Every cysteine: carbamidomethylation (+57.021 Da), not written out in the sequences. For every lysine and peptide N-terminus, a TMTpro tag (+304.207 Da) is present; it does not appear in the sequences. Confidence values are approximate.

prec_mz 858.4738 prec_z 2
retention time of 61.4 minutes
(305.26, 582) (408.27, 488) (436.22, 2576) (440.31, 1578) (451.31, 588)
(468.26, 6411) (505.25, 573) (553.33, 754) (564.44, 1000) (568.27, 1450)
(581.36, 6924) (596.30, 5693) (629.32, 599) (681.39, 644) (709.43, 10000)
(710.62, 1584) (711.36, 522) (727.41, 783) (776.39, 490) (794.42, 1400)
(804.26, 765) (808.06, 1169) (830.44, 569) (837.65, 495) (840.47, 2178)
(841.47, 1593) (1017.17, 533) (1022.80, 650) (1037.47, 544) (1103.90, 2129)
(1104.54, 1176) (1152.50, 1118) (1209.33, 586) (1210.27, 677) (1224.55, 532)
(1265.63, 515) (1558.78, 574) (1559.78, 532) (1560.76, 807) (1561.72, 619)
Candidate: LENNFDDIK (moderate, 70%)
Observed mass: 1714.933 Da
Peaks accounted for: y1 (451.31); y2 (564.44); y4-H2O (776.39); y4 (794.42); b7 (1152.50); b8 (1265.63)

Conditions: This sample is of Homo sapiens origin. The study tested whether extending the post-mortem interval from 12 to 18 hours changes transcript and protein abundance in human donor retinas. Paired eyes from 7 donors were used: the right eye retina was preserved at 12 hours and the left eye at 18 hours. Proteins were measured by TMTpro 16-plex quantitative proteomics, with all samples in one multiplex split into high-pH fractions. Sample details: material: retina (macular punch inferior to fovea); mixed in multiplex: post-mortem interval 12 h and 18 h, 7 donors; fraction: high pH fraction 23% acetonitrile. Cleavage enzyme: trypsin. Instrument = Orbitrap Eclipse; fragmentation = CID. The fragment scans are low resolution (about ±0.5 m/z).